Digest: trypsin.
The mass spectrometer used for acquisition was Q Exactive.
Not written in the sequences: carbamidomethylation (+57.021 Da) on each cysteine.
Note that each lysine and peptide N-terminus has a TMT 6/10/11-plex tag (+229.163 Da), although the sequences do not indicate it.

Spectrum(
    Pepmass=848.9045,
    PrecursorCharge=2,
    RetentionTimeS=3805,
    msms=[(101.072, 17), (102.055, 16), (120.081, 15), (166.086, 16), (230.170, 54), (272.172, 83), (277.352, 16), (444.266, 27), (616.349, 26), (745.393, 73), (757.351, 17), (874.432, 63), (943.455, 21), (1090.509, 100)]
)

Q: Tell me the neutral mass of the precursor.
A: Applying (m/z − 1.00728) × 2 yields 1695.794 Da.

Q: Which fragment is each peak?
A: 166.086 [y1 +F], 444.266 [b2 +VD], 616.349 [b4 +AT], 745.393 [b5 +E], 874.432 [b6 +E], 1090.509 [b8 +SE], 943.455 [b7-H2O], 101.072 [imm(Q)], 102.055 [imm(E)], 120.081 [imm(F)], 230.170 [cleaved tag]

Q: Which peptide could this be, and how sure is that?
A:
  VDATEESELAQEF | high

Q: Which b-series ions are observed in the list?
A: b2, b4, b5, b6 and b8.

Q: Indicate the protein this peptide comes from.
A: Protein disulfide-isomerase (p4hb, A0A0R4IPV5), residues 80 to 92.